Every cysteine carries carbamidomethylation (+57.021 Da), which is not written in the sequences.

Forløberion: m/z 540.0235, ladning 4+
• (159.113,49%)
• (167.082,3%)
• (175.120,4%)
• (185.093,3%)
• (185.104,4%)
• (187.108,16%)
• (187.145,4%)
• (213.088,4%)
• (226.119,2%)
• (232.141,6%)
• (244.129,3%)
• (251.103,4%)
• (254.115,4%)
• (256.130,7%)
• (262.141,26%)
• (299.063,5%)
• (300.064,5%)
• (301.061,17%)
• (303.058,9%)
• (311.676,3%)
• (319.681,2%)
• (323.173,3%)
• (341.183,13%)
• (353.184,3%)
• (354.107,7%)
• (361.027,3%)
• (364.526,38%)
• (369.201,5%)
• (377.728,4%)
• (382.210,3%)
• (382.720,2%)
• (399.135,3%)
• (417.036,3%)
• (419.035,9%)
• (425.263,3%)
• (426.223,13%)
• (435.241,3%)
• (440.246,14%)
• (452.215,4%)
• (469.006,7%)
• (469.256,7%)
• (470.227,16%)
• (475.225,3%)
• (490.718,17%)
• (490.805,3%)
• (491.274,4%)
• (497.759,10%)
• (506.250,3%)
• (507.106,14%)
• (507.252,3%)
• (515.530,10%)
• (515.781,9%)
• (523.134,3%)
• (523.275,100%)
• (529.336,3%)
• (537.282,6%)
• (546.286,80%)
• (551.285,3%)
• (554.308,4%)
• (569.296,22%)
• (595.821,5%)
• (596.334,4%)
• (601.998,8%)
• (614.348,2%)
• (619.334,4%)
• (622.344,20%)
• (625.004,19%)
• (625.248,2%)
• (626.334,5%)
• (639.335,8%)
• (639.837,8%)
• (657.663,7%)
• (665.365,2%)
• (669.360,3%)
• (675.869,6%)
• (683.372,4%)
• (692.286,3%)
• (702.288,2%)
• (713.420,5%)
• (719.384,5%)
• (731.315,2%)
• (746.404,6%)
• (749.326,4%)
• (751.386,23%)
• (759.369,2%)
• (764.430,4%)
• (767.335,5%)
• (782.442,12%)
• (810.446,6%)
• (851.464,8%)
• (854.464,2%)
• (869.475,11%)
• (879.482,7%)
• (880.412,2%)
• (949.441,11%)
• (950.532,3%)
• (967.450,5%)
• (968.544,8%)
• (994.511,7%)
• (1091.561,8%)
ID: SVS[+79.9663]PSKTLSVPDKEVPGHGR [highly likely]
Modified residues: phosphorylation on S3
Calculated mass: 2156.0627 Da
Mass error: +1.0 ppm
Intensity explained: 74%
Bond coverage: 17 of 19
Order not fixed by the main ion series: S1-V2, P4-S5
Annotated peaks: y1 = 175.120; y2 = 232.141; y3 = 369.201; y3++ = 185.104; y4 = 426.223; y5 = 523.275; y5++ = 262.141; y6 = 622.344; y6++ = 311.676; y7 = 751.386; y8 = 879.482; y8++ = 440.246; y9 = 994.511; y9++ = 497.759; y10 = 1091.561; y10++ = 546.286; y10+++ = 364.526; y11++ = 595.821; y12++ = 639.335; y14++ = 746.404; y15++ = 810.446; y17+++ = 601.998; y18+++ = 657.663; b2 = 187.108; b3 = 354.107; b7 = 767.335; b8 = 880.412; b9 = 967.450; y5-NH3 = 506.250; y10-H2O++ = 537.282; b3-H3PO4 = 256.130; b4-H3PO4 = 353.184; b7-H3PO4 = 669.360; b7-H2O = 749.326; b8-H3PO4 = 782.442; b9-H3PO4 = 869.475; b9-H2O = 949.441; b9-H3PO4++ = 435.241; b9-H2O++ = 475.225; b10-H3PO4 = 968.544; b14-H3PO4++ = 719.384; b14-H2O++ = 759.369; a2 = 159.113; parent-H3PO4++++ = 515.530; int PS-H2O = 167.082; int PS = 185.093; int PD = 213.088; int DK = 244.129; int PDK = 341.183; int PDKE = 470.227; int PDKEV = 569.296; int PSKTLS = 614.348; parent-H3PO4++++ isotope = 515.781; y12++ isotope = 639.837

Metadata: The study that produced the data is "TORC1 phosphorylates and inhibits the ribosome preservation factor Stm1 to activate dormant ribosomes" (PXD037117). Organisms in this study: Saccharomyces cerevisiae and Homo sapiens. Sample details: extract: phosphopeptides (Fe(III)-IMAC enrichment). Measurements were performed with Orbitrap Fusion Lumos as the instrument.